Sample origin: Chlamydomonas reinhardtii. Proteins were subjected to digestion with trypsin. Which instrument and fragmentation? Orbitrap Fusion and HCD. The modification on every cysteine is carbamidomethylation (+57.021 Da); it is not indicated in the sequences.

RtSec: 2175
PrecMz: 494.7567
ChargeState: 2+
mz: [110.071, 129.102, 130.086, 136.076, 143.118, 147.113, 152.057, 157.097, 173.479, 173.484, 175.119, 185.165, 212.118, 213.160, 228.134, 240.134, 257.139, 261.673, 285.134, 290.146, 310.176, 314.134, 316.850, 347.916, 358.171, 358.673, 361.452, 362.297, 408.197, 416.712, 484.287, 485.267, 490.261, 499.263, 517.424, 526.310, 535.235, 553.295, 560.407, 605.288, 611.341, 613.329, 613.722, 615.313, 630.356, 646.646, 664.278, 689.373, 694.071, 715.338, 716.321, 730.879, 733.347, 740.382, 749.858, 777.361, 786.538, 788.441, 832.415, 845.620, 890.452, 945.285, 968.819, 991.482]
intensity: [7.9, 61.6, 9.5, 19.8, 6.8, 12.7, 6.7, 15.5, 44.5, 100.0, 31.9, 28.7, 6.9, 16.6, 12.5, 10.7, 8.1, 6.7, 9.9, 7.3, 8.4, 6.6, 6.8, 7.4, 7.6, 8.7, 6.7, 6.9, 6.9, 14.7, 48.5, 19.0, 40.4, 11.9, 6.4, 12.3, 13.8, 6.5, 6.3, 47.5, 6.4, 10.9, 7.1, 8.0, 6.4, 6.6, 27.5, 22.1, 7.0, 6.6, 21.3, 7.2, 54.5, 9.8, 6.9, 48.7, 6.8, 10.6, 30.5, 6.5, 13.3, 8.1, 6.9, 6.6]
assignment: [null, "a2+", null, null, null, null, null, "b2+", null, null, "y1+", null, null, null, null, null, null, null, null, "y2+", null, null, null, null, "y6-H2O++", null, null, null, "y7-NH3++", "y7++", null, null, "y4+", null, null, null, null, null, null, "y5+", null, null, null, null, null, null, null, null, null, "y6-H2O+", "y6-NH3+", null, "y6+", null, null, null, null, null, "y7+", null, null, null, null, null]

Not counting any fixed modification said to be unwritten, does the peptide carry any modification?
No modifications to list.

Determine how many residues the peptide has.
A total of 9 residues.

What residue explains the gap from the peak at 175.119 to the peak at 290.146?
The difference is 115.027, which corresponds to aspartate (D), residue mass 115.027.

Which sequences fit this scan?
GVVQDTVDR
How sure: confident